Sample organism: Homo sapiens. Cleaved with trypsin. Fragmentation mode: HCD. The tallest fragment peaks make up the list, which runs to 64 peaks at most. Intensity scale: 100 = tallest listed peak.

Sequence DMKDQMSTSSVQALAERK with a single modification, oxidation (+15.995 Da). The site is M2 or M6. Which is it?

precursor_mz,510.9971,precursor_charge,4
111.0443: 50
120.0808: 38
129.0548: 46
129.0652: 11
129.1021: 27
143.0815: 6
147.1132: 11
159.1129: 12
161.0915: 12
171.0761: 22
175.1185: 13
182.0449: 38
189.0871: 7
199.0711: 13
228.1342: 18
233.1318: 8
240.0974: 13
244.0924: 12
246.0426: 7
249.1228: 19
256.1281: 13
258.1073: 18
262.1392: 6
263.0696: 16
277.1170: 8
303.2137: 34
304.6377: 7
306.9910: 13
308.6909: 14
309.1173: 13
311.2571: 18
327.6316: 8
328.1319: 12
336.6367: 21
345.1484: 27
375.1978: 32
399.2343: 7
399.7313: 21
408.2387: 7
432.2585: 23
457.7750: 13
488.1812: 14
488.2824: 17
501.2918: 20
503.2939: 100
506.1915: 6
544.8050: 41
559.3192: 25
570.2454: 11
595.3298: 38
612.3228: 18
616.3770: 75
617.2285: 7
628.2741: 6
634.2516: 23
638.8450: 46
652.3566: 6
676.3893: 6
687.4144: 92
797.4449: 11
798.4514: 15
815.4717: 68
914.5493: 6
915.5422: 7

The site of modification is M2; the peptide is DM(+15.99)KDQMSTSSVQALAERK. Localization to M2 is in line with b2 at 263.0696, b4 at 506.1915 and b5 at 634.2516; localization to M6 is not.

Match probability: 99%
Fragment annotation: y1 147.11 | y2 303.21 | y3 432.26 | y4 503.29 | y5 616.38 | y5^2 308.69 | y6 687.41 | y7 815.47 | y7^2 408.24 | y8 914.55 | y8^2 457.78 | y9^2 501.29 | y10^2 544.81 | y11^2 595.33 | y12^2 638.85 | b2 263.07 | b4 506.19 | b5 634.25 | y1-H2O 129.10 | y7-NH3 798.45 | y7-H2O^2 399.23 | y7-NH3^2 399.73 | b2-CH4SO 199.07 | b4-H2O 488.18 | b5-NH3 617.23 | b5-NH3^2 309.12 | int. ST-CO 161.09 | int. ST-H2O 171.08 | int. ST 189.09 | int. VQ 228.13 | int. DQ 244.09